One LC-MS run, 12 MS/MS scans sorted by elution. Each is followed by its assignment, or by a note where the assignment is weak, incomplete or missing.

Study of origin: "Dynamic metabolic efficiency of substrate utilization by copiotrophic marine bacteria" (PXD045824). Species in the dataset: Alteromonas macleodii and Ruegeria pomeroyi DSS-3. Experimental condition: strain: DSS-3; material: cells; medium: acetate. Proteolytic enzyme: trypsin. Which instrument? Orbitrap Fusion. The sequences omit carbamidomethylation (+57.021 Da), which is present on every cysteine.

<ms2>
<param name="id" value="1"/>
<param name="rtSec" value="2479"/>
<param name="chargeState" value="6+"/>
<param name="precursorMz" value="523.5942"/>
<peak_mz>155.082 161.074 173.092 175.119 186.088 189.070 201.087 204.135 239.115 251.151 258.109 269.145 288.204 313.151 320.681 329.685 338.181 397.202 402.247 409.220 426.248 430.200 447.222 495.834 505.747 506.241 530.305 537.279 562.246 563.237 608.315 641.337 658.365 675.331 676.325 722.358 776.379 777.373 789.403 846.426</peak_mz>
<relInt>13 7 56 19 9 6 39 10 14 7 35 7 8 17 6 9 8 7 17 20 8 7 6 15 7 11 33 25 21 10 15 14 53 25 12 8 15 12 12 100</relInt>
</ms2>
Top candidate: unknown
Some peaks fit a peptide that may have been co-isolated: HTVAQANATLDENGK, 3+, precursor 523.59. Ions: y2 at 204.135; b2 at 239.115; b3 at 338.181; b4 at 409.220; y4 at 447.222; b5 at 537.279; y5 at 562.246; b6 at 608.315; y6 at 675.331; b7 at 722.358; y7 at 776.379

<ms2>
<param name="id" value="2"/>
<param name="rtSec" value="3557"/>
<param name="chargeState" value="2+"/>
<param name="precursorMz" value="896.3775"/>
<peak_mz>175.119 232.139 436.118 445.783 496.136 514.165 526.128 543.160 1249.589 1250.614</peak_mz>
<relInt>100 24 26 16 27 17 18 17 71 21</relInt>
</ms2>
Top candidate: KYTDDVEFSCEDAGR
Match confidence: 0.40
Peak labels: y1 at 175.119; y2 at 232.139

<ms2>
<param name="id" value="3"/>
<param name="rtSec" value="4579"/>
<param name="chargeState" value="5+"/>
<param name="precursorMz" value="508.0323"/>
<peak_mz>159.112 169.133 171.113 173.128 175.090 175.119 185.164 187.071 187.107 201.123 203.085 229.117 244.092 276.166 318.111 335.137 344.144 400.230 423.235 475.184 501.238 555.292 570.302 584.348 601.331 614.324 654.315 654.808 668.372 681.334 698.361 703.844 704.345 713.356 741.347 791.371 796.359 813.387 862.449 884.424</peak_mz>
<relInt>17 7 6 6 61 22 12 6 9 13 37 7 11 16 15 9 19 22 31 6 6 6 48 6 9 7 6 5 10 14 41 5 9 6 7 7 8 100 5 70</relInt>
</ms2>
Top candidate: not identified
Some peaks fit a peptide that may have been co-isolated: MADQFFTR, 2+, precursor 508.24. Ions: y1 at 175.119; b2 at 203.085; y2 at 276.166; b3 at 318.111; y3 at 423.235; y4 at 570.302; y5 at 698.361; y6 at 813.387; y7 at 884.424

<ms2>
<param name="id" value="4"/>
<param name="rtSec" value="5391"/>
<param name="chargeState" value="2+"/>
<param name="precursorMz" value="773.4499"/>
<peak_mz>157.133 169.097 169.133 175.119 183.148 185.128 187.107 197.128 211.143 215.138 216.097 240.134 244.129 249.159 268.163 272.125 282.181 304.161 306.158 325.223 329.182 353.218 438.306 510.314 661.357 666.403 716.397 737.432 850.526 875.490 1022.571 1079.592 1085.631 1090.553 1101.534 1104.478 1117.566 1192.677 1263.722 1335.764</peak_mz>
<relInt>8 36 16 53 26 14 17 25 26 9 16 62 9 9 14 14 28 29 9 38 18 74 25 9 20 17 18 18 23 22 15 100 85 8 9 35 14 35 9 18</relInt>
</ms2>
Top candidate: LPAAIGGDLAGVHVVR selected as M+1
Match confidence: 0.90
Calculated mass: 1543.8835 Da
Peak labels: int AI-CO at 157.133; int PA at 169.097; y1 at 175.119; a2 at 183.148; int AI at 185.128; b2 at 211.143; int PAA at 240.134; b3 at 282.181; a4 at 325.223; b4 at 353.218; y4 at 510.314; y6 at 666.403; y8 at 850.526; y10 at 1022.571; y11 at 1079.592; y12 at 1192.677; y13 at 1263.722

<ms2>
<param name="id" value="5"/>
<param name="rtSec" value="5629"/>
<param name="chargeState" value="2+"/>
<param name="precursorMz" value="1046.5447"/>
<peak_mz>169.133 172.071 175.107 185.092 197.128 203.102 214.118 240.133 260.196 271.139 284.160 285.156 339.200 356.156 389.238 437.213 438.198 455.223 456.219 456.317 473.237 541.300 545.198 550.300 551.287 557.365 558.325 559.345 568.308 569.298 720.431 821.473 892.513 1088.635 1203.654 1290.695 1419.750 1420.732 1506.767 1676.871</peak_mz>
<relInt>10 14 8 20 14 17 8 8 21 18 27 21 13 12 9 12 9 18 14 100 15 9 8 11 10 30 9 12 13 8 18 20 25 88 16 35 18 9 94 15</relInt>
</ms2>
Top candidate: no confident match

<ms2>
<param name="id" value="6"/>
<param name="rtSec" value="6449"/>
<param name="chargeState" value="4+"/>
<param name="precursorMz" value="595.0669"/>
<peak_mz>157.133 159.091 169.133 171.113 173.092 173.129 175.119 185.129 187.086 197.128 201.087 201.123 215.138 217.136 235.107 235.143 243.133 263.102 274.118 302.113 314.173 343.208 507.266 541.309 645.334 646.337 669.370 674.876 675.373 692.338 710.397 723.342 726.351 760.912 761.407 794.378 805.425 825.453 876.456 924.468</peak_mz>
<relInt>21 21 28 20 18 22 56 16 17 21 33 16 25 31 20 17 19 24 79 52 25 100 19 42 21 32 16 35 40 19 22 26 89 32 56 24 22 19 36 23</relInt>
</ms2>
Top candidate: no reliable match
Some peaks fit a peptide that may have been co-isolated: RFDTATLALATDAFNR, 3+, precursor 594.98. Ions: y1 at 175.119; y4 at 507.266; b6 at 692.338; y6 at 723.342; y7 at 794.378; b7 at 805.425; b8 at 876.456

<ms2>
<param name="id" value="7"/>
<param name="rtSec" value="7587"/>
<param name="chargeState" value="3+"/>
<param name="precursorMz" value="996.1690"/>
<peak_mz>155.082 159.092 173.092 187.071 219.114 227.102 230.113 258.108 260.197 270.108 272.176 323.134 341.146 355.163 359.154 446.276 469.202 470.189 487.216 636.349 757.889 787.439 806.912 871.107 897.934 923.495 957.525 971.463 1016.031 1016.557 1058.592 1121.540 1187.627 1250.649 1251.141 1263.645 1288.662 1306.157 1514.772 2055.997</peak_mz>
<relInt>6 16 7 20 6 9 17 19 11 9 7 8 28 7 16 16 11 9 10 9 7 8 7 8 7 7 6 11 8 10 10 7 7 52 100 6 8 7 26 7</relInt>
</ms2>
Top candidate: not identified

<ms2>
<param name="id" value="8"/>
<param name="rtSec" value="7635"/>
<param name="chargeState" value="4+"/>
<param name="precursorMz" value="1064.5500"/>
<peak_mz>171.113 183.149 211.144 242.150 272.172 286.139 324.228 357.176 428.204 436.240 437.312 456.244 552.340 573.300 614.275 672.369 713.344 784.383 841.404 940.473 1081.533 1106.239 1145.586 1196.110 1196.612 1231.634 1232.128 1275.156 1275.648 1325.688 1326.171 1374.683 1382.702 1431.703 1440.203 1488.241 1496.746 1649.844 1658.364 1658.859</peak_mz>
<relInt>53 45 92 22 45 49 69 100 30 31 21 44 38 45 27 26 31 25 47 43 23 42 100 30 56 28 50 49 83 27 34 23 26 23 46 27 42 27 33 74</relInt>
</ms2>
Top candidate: unassigned

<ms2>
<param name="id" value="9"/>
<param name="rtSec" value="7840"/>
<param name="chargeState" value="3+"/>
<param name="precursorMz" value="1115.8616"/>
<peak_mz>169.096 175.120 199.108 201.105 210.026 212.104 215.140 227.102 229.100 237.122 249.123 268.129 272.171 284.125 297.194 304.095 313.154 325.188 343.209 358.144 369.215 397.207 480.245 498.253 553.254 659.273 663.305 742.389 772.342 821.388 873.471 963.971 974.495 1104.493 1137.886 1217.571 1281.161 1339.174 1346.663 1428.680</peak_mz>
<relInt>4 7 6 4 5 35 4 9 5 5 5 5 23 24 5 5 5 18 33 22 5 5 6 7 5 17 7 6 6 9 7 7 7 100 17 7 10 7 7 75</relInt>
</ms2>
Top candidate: no peptide assigned

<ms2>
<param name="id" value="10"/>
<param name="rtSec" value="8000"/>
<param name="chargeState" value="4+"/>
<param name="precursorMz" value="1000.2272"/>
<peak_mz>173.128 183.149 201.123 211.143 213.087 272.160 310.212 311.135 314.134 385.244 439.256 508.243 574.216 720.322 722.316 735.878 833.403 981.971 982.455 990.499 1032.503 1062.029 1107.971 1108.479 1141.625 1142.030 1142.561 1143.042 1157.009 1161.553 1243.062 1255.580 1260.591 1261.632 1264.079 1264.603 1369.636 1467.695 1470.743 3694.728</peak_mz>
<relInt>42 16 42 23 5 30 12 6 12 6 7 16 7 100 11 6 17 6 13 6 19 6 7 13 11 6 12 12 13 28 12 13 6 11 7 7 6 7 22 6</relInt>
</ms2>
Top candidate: no peptide assigned

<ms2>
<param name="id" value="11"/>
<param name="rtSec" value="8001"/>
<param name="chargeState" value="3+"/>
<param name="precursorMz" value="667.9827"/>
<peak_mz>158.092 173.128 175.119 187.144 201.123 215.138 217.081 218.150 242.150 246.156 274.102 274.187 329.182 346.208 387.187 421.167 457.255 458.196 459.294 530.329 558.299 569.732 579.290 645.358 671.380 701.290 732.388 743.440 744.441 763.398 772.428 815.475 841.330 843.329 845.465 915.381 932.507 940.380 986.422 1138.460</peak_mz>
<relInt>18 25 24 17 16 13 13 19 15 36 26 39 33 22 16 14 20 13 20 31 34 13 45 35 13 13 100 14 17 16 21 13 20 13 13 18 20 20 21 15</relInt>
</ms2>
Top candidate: no reliable match

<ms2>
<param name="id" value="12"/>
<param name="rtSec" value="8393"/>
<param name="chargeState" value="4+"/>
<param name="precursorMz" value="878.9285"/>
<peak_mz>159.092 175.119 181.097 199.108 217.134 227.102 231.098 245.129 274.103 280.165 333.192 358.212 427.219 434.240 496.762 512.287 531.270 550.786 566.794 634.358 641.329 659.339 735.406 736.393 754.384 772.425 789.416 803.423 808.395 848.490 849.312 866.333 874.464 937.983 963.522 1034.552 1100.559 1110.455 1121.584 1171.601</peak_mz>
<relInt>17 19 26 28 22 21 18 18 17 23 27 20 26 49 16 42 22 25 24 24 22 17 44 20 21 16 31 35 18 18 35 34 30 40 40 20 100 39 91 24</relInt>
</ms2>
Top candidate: no peptide assigned
Some peaks fit a peptide that may have been co-isolated: YDENGGMVPFLATEIPTVENGGVSADLTSITWK, 4+, precursor 878.68. Ions: y2 at 333.192; y3 at 434.240; y5 at 634.358; y6 at 735.406; y7 at 848.490; b8 at 866.333; y9 at 1034.552; b10 at 1110.455; y10 at 1121.584